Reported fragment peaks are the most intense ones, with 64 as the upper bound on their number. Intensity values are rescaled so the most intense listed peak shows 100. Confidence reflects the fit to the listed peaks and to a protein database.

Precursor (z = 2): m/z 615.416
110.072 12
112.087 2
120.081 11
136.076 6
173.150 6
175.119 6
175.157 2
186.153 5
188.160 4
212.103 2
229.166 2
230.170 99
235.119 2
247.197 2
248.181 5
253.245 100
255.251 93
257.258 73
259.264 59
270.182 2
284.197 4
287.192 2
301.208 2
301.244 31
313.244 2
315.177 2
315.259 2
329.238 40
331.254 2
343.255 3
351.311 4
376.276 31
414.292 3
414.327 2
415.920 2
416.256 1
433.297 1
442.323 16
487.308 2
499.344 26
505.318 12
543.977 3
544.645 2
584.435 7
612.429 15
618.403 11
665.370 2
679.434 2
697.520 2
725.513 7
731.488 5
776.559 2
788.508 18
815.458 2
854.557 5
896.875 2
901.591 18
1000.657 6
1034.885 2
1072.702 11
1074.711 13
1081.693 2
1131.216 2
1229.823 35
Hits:
* (+229.16)-VIGILEK(+229.16) - 25%
* (+229.16)-VLGLLEK(+229.16) - 25%
* (+229.16)-VLGLIEK(+229.16) - 25%
* (+229.16)-VLGILEK(+229.16) - 25%
I/L variants: identical fragment masses.
Measured neutral mass: 1228.817 Da
Ion assignments under the best match: 230.170 [whole tag], 284.197 [int. IGI], 301.244 [a1], 329.238 [b1], 376.276 [y1], 414.327 [a2], 442.323 [b2], 487.308 [y2-H2O], 499.344 [b3], 505.318 [y2], 584.435 [a4], 612.429 [b4], 618.403 [y3], 697.520 [a5], 725.513 [b5], 731.488 [y4], 788.508 [y5], 854.557 [b6], 901.591 [y6], 1229.823 [precursor]

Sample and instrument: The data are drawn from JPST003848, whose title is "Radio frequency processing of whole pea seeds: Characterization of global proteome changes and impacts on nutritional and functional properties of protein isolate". The material is from Lathyrus oleraceus subsp. oleraceus. Experimental condition: material: seed protein isolate. Digestion of the proteins employed trypsin. The instrument was Q Exactive.